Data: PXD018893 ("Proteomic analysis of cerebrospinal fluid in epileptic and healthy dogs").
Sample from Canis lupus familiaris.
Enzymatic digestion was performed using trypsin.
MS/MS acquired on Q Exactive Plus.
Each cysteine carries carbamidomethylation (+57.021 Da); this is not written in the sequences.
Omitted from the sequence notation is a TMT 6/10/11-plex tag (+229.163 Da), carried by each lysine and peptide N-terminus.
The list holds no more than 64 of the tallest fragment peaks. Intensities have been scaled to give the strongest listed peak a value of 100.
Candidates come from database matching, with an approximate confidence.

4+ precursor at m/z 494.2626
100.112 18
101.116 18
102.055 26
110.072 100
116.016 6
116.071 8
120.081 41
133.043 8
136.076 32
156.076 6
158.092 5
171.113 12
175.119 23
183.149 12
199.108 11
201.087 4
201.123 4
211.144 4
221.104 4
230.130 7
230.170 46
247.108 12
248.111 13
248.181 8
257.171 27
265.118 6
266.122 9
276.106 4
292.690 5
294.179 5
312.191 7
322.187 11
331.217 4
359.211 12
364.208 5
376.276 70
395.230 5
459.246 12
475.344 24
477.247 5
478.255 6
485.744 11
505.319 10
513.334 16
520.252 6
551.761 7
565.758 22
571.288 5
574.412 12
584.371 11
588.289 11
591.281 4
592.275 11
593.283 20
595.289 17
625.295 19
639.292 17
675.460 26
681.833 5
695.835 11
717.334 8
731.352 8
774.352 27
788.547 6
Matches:
* EPDRNECFLAHK	99%
Modifications: only the fixed ones; Chemical formula: C80[13C]8H138N22[15N]2O25S; Precursor error: +0.9 ppm; Observed mass: 1973.021 Da; Termini: one end was not made by the enzyme; Order not shown by the fragments: P2-D3, R4-E6
Peak annotations:
y1+ 376.276
y2+ 513.334
y2++ 257.171
y3+ 584.371
y3++ 292.690
b1+ 359.211
b3+ 571.288
b6++ 485.744
b7++ 565.758
b8++ 639.292
b9++ 695.835
b10++ 731.352
a1+ 331.217
internal-LAH 322.187
Imm-E 102.055
Imm-H 110.072
Imm-F 120.081
Imm-C(cam) 133.043
tag ion 230.170